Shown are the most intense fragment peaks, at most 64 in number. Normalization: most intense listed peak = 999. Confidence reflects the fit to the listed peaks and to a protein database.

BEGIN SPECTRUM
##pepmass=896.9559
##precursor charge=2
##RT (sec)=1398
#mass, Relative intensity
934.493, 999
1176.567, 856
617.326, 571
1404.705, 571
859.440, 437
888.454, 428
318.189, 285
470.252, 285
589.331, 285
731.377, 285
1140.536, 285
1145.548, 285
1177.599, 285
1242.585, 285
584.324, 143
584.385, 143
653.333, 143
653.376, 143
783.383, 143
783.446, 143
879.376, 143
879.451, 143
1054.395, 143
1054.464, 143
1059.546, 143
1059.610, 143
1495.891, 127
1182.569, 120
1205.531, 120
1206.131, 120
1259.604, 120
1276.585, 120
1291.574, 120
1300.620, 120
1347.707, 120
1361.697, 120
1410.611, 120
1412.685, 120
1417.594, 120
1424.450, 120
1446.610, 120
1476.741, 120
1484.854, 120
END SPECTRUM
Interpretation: AVFADLNQGENVTSSLK (90%)
Modifications: none
Chemical formula: C77H125N21O28
Theoretical neutral mass: 1791.9003 Da
Mass error: -1.7 ppm
Share of listed intensity explained: 45%
Cleavages seen: 5 of 16
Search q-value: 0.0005
Fragment matches:
934.493,y_9
1176.567,y_11
1404.705,y_13
318.189,b_3
617.326,b_6
731.377,b_7
859.440,b_8
888.454,prec-NH3 2+

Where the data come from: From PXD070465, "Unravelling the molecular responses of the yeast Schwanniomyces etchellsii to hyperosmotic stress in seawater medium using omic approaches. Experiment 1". Sample conditions: organism: Schwanniomyces etchellsii; strain: CECT 11406; material: yeast cells. Proteins were subjected to digestion with trypsin. Measurements were performed with TripleTOF 6600+ as the instrument.